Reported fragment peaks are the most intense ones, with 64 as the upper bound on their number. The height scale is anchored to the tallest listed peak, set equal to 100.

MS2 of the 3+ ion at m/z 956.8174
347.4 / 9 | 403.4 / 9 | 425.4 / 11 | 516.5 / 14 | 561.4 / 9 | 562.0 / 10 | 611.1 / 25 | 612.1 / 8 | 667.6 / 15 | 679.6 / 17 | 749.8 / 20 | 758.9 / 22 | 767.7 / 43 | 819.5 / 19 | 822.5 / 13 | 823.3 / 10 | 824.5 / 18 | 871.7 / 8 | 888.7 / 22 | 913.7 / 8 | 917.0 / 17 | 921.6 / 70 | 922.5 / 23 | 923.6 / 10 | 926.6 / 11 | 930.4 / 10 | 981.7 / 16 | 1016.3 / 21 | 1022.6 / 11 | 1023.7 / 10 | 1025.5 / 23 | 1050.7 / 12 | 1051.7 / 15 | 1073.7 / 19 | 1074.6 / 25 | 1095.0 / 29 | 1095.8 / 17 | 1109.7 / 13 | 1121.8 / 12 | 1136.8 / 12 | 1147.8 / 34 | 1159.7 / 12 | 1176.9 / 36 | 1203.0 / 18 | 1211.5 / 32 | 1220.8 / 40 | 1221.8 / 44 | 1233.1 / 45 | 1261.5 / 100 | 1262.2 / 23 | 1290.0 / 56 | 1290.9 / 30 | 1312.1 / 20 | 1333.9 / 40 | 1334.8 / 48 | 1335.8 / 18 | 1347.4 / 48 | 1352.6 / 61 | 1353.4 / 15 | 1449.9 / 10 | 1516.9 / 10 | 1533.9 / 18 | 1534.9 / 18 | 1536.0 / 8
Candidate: unassigned

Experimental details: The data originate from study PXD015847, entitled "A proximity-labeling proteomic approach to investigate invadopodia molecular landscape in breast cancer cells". The sample originates from Homo sapiens. Sample conditions: strain: MDA-MB-231; material: cells; extract: avidin pulldown of biotinylated proteins. Digestion was done with trypsin. Acquisition was done on LTQ Orbitrap Velos. Fragments were measured at unit resolution, so match them within 0.5 m/z.